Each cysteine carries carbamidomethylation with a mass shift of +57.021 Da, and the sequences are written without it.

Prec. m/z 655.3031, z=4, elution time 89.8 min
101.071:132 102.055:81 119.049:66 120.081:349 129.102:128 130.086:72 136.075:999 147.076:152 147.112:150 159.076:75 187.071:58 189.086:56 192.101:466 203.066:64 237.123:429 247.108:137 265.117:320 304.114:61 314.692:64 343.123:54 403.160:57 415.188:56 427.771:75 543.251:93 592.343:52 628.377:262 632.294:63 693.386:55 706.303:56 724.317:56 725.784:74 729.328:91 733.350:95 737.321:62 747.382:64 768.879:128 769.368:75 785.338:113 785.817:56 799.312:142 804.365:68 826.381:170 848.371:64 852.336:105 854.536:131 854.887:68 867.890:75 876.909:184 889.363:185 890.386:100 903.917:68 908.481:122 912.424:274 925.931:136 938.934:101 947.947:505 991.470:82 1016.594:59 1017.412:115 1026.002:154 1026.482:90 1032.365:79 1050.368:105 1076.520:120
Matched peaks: none
Peptide call: no peptide assigned
Measured neutral mass: 2617.183 Da

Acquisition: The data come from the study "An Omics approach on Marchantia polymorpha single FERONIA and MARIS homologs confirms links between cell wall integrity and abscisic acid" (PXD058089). In terms of species, the sample is from Marchantia polymorpha. Sample conditions: run type: fraction series; material: thallus with rhizoids; pooled conditions: Tak-1, Tak-2, Mpfer-1, Mpmri-1; extract: strong cation exchange fractionation; fraction: SCX fraction 5. Digestion protease: trypsin. MS/MS on Q Exactive Plus, fragmentation by HCD.